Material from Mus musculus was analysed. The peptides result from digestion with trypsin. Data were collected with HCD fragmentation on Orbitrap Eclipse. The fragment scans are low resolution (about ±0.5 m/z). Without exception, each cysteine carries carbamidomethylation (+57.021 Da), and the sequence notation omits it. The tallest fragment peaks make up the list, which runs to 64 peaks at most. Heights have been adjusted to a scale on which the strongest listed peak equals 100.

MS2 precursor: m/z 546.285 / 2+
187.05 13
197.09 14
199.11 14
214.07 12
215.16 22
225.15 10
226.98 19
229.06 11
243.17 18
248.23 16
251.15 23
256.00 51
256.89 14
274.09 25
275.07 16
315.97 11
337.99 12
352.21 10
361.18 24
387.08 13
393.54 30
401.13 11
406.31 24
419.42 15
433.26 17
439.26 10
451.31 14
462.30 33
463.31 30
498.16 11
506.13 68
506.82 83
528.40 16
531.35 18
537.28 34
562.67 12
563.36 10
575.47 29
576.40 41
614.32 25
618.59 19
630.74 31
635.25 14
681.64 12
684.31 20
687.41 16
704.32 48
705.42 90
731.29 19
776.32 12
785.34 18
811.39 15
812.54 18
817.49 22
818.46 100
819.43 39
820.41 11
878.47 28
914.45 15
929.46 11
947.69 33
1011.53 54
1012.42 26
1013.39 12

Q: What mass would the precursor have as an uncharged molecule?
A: Computed: 1090.555 Da. Method: (m/z − 1.00728) × 2.

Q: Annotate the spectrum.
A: 315.97 [y5²⁺] | 361.18 [b3] | 462.30 [b4] | 705.42 [b6] | 818.46 [b7] | 214.07 [b2-H2O] | 687.41 [b6-H2O] | 537.28 [precursor-H2O²⁺] | 819.43 [b7 isotope]

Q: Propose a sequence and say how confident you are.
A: {"CAETRSIVR": 0.85}